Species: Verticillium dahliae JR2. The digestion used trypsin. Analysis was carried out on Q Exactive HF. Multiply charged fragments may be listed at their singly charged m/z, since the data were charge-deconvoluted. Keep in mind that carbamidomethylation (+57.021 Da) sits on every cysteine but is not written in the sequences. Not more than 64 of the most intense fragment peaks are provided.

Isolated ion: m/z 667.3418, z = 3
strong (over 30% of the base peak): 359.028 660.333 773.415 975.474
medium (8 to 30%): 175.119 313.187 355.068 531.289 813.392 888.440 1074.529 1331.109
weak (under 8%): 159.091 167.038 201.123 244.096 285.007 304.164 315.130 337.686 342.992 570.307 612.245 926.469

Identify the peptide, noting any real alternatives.
LAQWAQDLVSDLENLER
Chance of being right: 99%
Other possibilities: none in contention

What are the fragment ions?
imm W 159.09; y1 175.12; y2 304.16; b3 313.19; internal AQD 315.13; y4 531.29; b5 570.31; y5 660.33; y6 773.42; b7 813.39; y7 888.44; b8 926.47; y8 975.47; y9 1074.53

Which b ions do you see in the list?
b3, b5, b7 and b8.

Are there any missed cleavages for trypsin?
None.